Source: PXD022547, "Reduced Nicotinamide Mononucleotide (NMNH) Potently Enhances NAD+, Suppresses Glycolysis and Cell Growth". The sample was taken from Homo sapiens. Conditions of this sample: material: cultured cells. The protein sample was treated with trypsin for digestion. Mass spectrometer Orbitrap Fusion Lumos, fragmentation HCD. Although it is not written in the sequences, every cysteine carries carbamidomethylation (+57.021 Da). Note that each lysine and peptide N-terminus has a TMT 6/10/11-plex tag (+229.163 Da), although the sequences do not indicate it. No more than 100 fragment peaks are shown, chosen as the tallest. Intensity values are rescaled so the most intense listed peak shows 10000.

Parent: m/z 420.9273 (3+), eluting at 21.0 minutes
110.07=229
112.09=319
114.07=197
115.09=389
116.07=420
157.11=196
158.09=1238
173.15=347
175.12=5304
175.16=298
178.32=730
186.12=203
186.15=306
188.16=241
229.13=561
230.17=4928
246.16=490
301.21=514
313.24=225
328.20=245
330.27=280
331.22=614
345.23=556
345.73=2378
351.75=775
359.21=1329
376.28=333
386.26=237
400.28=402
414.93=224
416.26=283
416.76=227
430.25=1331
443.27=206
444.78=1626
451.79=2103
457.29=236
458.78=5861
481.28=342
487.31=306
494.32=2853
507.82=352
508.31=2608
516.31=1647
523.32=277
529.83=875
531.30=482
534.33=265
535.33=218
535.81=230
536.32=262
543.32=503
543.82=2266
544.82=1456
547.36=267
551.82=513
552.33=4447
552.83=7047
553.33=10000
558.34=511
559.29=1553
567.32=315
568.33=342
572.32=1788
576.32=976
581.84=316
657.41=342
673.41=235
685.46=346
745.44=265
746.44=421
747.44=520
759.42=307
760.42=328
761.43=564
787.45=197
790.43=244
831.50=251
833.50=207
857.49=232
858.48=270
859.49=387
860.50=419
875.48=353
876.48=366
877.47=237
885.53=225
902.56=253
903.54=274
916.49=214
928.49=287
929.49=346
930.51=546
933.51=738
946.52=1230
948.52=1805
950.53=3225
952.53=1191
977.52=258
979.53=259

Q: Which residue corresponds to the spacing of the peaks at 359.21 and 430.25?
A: The step is 71.04; alanine (A) has residue mass 71.04 and matches it.

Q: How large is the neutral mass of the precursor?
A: 1259.760 Da; that is (m/z − 1.00728) times 3.

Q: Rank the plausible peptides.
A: EAEKVAR (prob. 0.99)

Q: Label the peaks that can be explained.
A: 112.09 imm. R-NH3 | 157.11 y(1)-H2O | 158.09 y(1)-NH3 | 175.12 y(1) | 229.13 y(2)-NH3 | 230.17 tag ion | 246.16 y(2) | 328.20 y(3)-NH3 | 331.22 a(1) | 345.23 y(3) | 351.75 y(4)²⁺ | 359.21 b(1) | 414.93 precursor-H2O³⁺ | 430.25 b(2) | 443.27 y(6)-NH3²⁺ | 451.79 y(6)²⁺ | 458.78 b(4)²⁺ | 508.31 b(5)²⁺ | 531.30 a(3) | 558.34 internal-AEK | 559.29 b(3) | 657.41 internal-AEKV | 685.46 y(4)-NH3 | 885.53 y(6)-NH3 | 902.56 y(6)

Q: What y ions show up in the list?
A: y1, y2, y3, y4 and y6.

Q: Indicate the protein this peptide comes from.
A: Farnesyl pyrophosphate synthase (FDPS, P14324), residues 360 to 366.

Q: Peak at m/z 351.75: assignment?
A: m/z 351.75 represents y(4)²⁺, namely the last 4 residues (KVAR), charge 2+.